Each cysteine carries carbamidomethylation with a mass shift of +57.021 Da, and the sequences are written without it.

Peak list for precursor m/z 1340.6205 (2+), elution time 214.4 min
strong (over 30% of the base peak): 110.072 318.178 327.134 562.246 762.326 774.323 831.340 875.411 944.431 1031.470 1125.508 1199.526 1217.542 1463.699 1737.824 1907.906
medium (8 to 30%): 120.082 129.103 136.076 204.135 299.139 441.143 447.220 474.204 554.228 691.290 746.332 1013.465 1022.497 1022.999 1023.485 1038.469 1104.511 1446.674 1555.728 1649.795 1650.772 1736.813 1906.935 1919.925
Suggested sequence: YYFYHGLSWPQLSYIAEDENGK (near certain, 99%)
Formula: C127H170N28O37 | Monoisotopic mass: 2679.2282 Da | Precursor error: -0.6 ppm | Matched intensity: 86% | Backbone bonds with an ion: 17 of 21 | Protein: N-alpha-acetyltransferase 10 (NAA10, P41227) | Organism: Homo sapiens
Annotated peaks:
- y13, 1463.699
- y7, 762.326
- H immonium, 110.072
- b7, 944.431
- b9-H2O, 1199.526
- y10, 1125.508
- b9, 1217.542
- b8, 1031.470
- y5, 562.246
- y3, 318.178
- b2, 327.134
- b6, 831.340
- y15 M+1, 1737.824
- y8, 875.411
- b5, 774.323
- y6, 691.290
- b3, 474.204
- y18++ M+1, 1022.999
- a5, 746.332
- y4, 447.220
- y17, 1906.935
- Y immonium, 136.076
- y9, 1038.469
- a2, 299.139
- y2, 204.135
- y14, 1649.795
- y15, 1736.813
- y13-NH3, 1446.674
- b12, 1555.728
- y18++, 1022.497
- F immonium, 120.082
- y1-H2O, 129.103

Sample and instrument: The sample analysed here came from Homo sapiens. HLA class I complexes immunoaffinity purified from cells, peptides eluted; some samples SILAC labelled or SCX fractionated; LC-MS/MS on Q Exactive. Fragmented by HCD.